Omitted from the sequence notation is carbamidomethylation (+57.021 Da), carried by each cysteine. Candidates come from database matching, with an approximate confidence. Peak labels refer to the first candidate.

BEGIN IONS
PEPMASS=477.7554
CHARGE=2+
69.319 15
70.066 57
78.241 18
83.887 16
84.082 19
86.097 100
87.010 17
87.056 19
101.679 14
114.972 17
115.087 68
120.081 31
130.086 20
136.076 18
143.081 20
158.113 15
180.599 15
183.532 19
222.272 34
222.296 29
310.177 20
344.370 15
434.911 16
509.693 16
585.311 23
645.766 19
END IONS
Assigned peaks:
- 84.082: K-NH3 immonium
- 86.097: L/I immonium
- 87.056: N immonium
- 115.087: a2
- 120.081: F immonium
- 130.086: y1-NH3
- 136.076: Y immonium
- 143.081: b2
- 310.177: y2
- 585.311: y5
Possible identities:
  AANLAGFYK 90%
Modified residues: none | Monoisotopic mass: 953.4971 Da | Precursor error: -0.9 ppm | Bonds covered: 3 of 8 | Taxon: Sordaria macrospora | Neutral mass: 953.496 Da | Order not fixed by the main ion series: N3-L4, A5-F7, Y8-K9

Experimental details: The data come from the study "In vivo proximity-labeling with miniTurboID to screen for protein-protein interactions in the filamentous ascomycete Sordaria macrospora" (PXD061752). The sample comes from Sordaria macrospora. Recorded for this sample: material: mycelium, biotin affinity-enriched proteins; medium: Biomalt maize medium. Proteolysis: trypsin. The spectra were recorded on Q Exactive HF. Charge deconvolution was applied to those fragments whose charge was readable.